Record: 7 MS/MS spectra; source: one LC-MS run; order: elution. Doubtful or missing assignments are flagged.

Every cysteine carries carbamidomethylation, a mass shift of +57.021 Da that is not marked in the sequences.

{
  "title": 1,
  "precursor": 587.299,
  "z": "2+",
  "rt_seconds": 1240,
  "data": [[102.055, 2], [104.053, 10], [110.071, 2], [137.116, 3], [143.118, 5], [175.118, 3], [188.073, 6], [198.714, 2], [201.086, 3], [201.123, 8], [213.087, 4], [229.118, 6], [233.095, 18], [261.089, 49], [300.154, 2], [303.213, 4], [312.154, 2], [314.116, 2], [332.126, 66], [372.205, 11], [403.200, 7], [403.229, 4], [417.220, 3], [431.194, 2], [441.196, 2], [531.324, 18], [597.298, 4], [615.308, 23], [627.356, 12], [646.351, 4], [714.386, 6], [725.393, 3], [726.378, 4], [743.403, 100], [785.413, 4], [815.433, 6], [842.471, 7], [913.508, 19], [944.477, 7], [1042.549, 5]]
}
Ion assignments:
| m/z | ion |
|---|---|
| 102.055 | E immonium |
| 104.053 | M immonium |
| 201.086 | int. EA |
| 201.123 | int. VE-CO |
| 213.087 | int. PD |
| 229.118 | int. VE |
| 233.095 | a2 |
| 261.089 | b2 |
| 300.154 | int. EAV |
| 303.213 | y2 |
| 312.154 | int. VPD |
| 314.116 | b3-H2O |
| 332.126 | b3 |
| 372.205 | y6²⁺ |
| 403.200 | a4 |
| 431.194 | b4 |
| 441.196 | int. PDVE |
| 531.324 | y4 |
| 597.298 | int. PDVER |
| 646.351 | y5 |
| 725.393 | y6-H2O |
| 726.378 | y6-NH3 |
| 743.403 | y6 |
| 842.471 | y7 |
| 913.508 | y8 |
| 1042.549 | y9 |
Putative peptide: MEAVPDVERK (0.99)
Monoisotopic mass: 1172.5860 Da; Matched intensity: 81%

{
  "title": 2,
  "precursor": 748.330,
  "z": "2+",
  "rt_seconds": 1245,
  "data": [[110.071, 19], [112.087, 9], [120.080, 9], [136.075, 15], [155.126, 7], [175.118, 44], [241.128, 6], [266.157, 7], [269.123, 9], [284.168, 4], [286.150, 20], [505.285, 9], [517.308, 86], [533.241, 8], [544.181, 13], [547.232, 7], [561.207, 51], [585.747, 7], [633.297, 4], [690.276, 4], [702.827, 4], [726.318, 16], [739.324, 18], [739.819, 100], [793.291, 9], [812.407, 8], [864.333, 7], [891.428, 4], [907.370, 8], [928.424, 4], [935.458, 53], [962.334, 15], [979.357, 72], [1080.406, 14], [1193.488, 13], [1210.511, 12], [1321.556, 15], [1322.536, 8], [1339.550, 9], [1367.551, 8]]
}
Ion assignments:
| m/z | ion |
|---|---|
| 112.087 | R-NH3 immonium |
| 175.118 | y1 |
| 269.123 | b2-NH3 |
| 286.150 | b2 |
| 517.308 | y4 |
| 544.181 | b4-NH3 |
| 561.207 | b4 |
| 739.324 | prec-H2O²⁺ |
| 739.819 | prec-NH3²⁺ |
| 793.291 | b6 |
| 864.333 | b7 |
| 935.458 | y8 |
| 962.334 | b8-NH3 |
| 979.357 | b8 |
| 1080.406 | b9 |
| 1193.488 | b10 |
| 1210.511 | y10 |
| 1321.556 | b11 |
| 1322.536 | y11-NH3 |
| 1339.550 | y11 |
Putative peptide: RECDTMADTLQR (0.99)
Monoisotopic mass: 1494.6555 Da; Matched intensity: 78%

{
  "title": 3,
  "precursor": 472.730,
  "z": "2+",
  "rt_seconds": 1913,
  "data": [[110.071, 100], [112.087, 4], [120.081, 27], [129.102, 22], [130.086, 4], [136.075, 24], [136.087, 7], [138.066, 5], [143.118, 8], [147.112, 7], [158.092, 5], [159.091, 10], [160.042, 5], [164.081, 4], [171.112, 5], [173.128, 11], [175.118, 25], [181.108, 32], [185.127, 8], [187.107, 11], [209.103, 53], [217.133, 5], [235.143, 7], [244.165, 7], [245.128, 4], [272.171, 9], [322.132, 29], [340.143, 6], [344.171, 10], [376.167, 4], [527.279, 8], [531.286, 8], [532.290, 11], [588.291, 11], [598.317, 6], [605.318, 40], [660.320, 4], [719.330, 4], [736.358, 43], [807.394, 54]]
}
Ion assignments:
| m/z | ion |
|---|---|
| 110.071 | H immonium |
| 112.087 | R-NH3 immonium |
| 120.081 | F immonium |
| 158.092 | y1-NH3 |
| 159.091 | W immonium |
| 175.118 | y1 |
| 181.108 | a2 |
| 209.103 | b2 |
| 217.133 | int. PF-CO |
| 245.128 | int. PF |
| 322.132 | b3-H2O |
| 340.143 | b3 |
| 344.171 | y2-NH3 |
| 376.167 | int. MPF |
| 588.291 | y4-NH3 |
| 605.318 | y4 |
| 719.330 | y5-NH3 |
| 736.358 | y5 |
| 807.394 | y6 |
Putative peptide: HAMPFWR (0.95)
Monoisotopic mass: 943.4487 Da; Matched intensity: 72%

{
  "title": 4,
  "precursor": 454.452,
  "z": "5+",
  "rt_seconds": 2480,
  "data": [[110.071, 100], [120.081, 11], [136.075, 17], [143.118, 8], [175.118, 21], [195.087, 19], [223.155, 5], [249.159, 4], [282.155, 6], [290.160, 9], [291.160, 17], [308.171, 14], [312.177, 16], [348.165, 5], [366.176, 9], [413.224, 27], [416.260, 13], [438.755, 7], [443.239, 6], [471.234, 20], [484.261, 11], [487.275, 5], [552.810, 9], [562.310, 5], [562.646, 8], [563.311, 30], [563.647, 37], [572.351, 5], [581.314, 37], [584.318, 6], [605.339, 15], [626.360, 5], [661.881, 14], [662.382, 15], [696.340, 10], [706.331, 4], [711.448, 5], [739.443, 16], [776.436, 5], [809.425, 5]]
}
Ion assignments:
| m/z | ion |
|---|---|
| 110.071 | H immonium |
| 136.075 | Y immonium |
| 175.118 | y1 |
| 195.087 | b2 |
| 282.155 | y5-H2O²⁺ |
| 290.160 | b3-H2O |
| 291.160 | y5²⁺ |
| 308.171 | b3 |
| 312.177 | y2 |
| 366.176 | int. HID |
| 413.224 | y3 |
| 443.239 | a4 |
| 471.234 | b4 |
| 484.261 | y4 |
| 487.275 | b13³⁺ |
| 562.310 | y15³⁺ |
| 562.646 | y15³⁺ 13C |
| 563.311 | b15³⁺ |
| 563.647 | b15³⁺ 13C |
| 581.314 | y5 |
| 584.318 | b5 |
| 605.339 | b11²⁺ |
| 626.360 | int. PTRVTA |
| 661.881 | b12²⁺ |
| 662.382 | b12²⁺ 13C |
| 696.340 | y6 |
| 809.425 | y7 |
Putative peptide: HGLYLPTRVTAIHIDPATHR (0.99)
Monoisotopic mass: 2267.2287 Da; Matched intensity: 83%

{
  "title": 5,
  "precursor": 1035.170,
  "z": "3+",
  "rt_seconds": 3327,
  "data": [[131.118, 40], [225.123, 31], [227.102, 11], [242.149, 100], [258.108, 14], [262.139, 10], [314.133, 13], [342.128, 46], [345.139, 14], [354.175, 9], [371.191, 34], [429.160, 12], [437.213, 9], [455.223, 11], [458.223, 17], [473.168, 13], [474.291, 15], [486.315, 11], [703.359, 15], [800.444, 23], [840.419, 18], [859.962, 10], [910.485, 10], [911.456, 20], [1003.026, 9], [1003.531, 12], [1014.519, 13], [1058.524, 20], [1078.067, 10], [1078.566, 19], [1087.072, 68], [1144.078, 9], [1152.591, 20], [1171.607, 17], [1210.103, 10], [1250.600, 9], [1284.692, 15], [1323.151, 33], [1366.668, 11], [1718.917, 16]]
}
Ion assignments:
| m/z | ion |
|---|---|
| 225.123 | b2-NH3 |
| 227.102 | int. PE |
| 242.149 | b2 |
| 258.108 | int. QE |
| 262.139 | y2 |
| 314.133 | int. ESP |
| 342.128 | int. PED |
| 345.139 | int. QES |
| 354.175 | int. PAGQ |
| 371.191 | b3 |
| 429.160 | int. SPED |
| 437.213 | int. TPHT |
| 455.223 | int. PAGQT |
| 458.223 | b4 |
| 473.168 | int. PEDM |
| 474.291 | y4 |
| 703.359 | y6 |
| 840.419 | y7 |
| 859.962 | y15²⁺ |
| 910.485 | y16²⁺ |
| 911.456 | y8 |
| 1003.026 | y18²⁺ |
| 1003.531 | y18²⁺ 13C |
| 1058.524 | y9 |
| 1078.067 | y20-H2O²⁺ |
| 1078.566 | y20-NH3²⁺ |
| 1087.072 | y20²⁺ |
| 1144.078 | y21-NH3²⁺ |
| 1152.591 | y21²⁺ |
| 1171.607 | y10 |
| 1210.103 | y22²⁺ |
| 1284.692 | y11 |
| 1323.151 | y24²⁺ |
| 1366.668 | y25²⁺ |
| 1718.917 | y15 |
Putative peptide: LQESPEDMPAGQTPHTVILFAHNDLVDK via the M+1 peak (0.90)
Monoisotopic mass: 3101.5128 Da; Matched intensity: 88%

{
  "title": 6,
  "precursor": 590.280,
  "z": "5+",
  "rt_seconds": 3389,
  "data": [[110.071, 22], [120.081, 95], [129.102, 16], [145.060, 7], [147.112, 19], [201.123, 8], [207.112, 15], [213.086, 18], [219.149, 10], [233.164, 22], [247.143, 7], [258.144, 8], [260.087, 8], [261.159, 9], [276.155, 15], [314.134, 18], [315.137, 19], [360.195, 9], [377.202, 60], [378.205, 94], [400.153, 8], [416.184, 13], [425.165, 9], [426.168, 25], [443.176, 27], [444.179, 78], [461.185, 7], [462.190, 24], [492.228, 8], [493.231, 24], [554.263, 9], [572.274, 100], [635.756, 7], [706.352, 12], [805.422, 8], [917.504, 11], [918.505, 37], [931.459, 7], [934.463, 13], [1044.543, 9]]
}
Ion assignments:
| m/z | ion |
|---|---|
| 110.071 | H immonium |
| 120.081 | F immonium |
| 129.102 | y1-H2O |
| 147.112 | y1 |
| 207.112 | a2 |
| 931.459 | y8 |
| 1044.543 | y9 |
Putative peptide: FSGDLDDQTCREDLHILFSNHGEIK via the M+1 peak (0.60)

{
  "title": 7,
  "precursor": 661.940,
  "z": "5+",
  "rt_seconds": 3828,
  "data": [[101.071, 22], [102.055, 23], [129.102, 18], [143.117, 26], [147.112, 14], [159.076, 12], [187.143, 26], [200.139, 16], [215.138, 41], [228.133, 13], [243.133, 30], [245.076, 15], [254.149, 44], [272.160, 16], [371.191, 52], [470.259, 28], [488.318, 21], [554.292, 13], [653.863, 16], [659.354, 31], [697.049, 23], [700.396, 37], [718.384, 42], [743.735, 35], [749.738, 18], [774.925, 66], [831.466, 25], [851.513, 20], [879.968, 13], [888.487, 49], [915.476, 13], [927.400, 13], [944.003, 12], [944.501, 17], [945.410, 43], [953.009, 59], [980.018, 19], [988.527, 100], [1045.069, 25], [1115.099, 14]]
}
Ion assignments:
| m/z | ion |
|---|---|
| 101.071 | Q immonium |
| 102.055 | E immonium |
| 129.102 | y1-H2O |
| 147.112 | y1 |
| 159.076 | int. GT |
| 200.139 | int. QV-CO |
| 215.138 | a2 |
| 228.133 | int. QV |
| 243.133 | b2 |
| 245.076 | int. DE |
| 254.149 | int. IGT-H2O |
| 272.160 | int. IGT |
| 371.191 | b3 |
| 470.259 | b4 |
| 488.318 | y4 |
| 554.292 | int. PDVNK |
| 653.863 | y11²⁺ |
| 659.354 | y17³⁺ |
| 697.049 | y18³⁺ |
| 700.396 | y6 |
| 718.384 | y12²⁺ |
| 749.738 | y20³⁺ |
| 774.925 | y13²⁺ |
| 831.466 | y14²⁺ |
| 879.968 | y15-NH3²⁺ |
| 888.487 | y15²⁺ |
| 927.400 | b9-H2O |
| 944.003 | y16-H2O²⁺ |
| 944.501 | y16-NH3²⁺ |
| 945.410 | b9 |
| 953.009 | y16²⁺ |
| 980.018 | y17-NH3²⁺ |
| 988.527 | y17²⁺ |
| 1045.069 | y18²⁺ |
| 1115.099 | y20-H2O²⁺ |
Putative peptide: LEQVSSDEGIGTLAENLLEALREHPDVNKK via the M+1 peak (0.90)
Monoisotopic mass: 3303.6947 Da; Matched intensity: 89%

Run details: Species: Homo sapiens. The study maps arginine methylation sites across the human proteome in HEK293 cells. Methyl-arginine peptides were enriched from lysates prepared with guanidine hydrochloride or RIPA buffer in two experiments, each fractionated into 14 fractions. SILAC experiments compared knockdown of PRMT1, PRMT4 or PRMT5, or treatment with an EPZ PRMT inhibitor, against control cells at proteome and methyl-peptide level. Digested with trypsin. The experiment used HCD for fragmentation.